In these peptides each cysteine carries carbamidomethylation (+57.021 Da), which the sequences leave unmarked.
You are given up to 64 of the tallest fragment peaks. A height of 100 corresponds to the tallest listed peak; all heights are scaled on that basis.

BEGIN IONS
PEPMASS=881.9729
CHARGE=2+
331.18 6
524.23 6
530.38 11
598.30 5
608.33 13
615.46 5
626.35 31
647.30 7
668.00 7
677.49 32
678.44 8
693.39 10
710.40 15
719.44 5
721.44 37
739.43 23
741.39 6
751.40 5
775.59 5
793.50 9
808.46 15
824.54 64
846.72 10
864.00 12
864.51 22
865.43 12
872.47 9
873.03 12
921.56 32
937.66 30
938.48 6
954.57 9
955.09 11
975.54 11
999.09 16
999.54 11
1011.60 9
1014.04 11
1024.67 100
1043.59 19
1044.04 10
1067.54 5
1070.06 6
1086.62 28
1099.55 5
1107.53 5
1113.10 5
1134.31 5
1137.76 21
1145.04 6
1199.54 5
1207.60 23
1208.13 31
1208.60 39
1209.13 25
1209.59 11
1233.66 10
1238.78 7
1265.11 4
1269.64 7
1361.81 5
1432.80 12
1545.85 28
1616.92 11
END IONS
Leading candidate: [Gln->pyro-Glu]-QGLENTLSLFFQALAK, 99%
Mods: cyclisation to pyroglutamate on the N-terminus
Molecular formula: C82H127N19O24
Theoretical neutral mass: 1761.9301 Da
Mass error: +0.6 ppm
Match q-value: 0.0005
From protein: Protein GrpE (grpE, A0A1E7YX74)
Protein positions: 103-118
Stretches of unproven order: Q1-L3, E4-N5
Annotated peaks: 331.18: y3; 530.38: y5; 598.30: a6; 608.33: b6-H2O; 626.35: b6; 668.00: y12-H2O²⁺; 677.49: y6; 678.44: y6 iso1; 721.44: b7-H2O; 739.43: b7; 741.39: y13²⁺; 808.46: b8-H2O; 824.54: y7; 873.03: parent-H2O²⁺; 921.56: b9-H2O; 937.66: y8; 938.48: y8 iso1; 1024.67: y9; 1086.62: b10; 1137.76: y10; 1233.66: b11; 1238.78: y11; 1361.81: b12; 1432.80: b13; 1545.85: b14; 1616.92: b15

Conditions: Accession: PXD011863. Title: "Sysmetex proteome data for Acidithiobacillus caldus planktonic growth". Sample species: Acidithiobacillus caldus. Part of a biomining project studying planktonic and mineral-attached (biofilm) cells of acidophilic bacteria during chalcopyrite bioleaching, alone or in combinations and inoculation orders. This dataset holds proteomes of planktonic Acidithiobacillus caldus cells. Recorded for this sample: material: planktonic cells. The protease here was trypsin. What were the spectra measured on? LTQ Orbitrap Elite. Expect fragment mass errors of up to 0.5 m/z.